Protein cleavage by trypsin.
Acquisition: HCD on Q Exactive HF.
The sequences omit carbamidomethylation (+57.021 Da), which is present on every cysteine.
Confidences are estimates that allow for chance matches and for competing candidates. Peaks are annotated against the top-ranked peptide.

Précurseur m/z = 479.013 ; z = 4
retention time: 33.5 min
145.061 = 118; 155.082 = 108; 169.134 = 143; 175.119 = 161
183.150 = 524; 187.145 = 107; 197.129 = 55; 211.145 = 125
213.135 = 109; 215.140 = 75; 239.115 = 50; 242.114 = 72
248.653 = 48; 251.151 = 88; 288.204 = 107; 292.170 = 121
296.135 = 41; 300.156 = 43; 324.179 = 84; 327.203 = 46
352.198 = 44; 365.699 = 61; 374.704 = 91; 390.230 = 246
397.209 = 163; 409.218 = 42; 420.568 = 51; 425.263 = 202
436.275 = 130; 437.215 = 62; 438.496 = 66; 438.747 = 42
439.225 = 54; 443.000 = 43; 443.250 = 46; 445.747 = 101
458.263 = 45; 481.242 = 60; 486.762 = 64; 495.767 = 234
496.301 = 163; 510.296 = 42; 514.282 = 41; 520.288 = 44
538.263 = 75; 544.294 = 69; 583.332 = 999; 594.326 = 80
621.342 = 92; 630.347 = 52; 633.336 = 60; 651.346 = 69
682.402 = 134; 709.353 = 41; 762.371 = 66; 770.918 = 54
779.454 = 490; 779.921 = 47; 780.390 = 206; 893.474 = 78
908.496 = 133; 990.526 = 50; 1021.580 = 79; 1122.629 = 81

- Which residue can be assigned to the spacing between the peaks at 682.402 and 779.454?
  The match is proline (P): gap 97.052, residue mass 97.053.

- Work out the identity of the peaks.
  145.061 -> b2; 155.082 -> GP internal; 169.134 -> PV-CO internal; 175.119 -> y1; 183.150 -> PI-CO internal; 187.145 -> TL-CO internal; 197.129 -> PV internal; 211.145 -> PI internal; 213.135 -> y3 2+; 215.140 -> TL internal; 239.115 -> HT internal; 242.114 -> b3; 248.653 -> y4 2+; 251.151 -> IH internal; 288.204 -> y2; 292.170 -> y5 2+; 296.135 -> SAH internal; 300.156 -> IAD internal; 352.198 -> IHT internal; 390.230 -> y7 2+; 397.209 -> PIAD internal; 409.218 -> SAHI internal; 420.568 -> y11 3+; 425.263 -> y3; 437.215 -> ADIH internal; 443.000 -> y16 4+; 443.250 -> y16 4+ 13C; 445.747 -> y8-H2O 2+; 458.263 -> y12 3+; 481.242 -> HTLE internal; 496.301 -> y4; 510.296 -> PIADI internal; 520.288 -> y14 3+; 583.332 -> y5; 621.342 -> y11-H2O 2+; 630.347 -> y11 2+; 682.402 -> y6; 770.918 -> y14-H2O 2+; 779.454 -> y7; 779.921 -> y14 2+; 908.496 -> y8; 1021.580 -> y9; 1122.629 -> y10

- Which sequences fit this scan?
  1. SGPIADIHTLEPVSAHIR (high, 99%)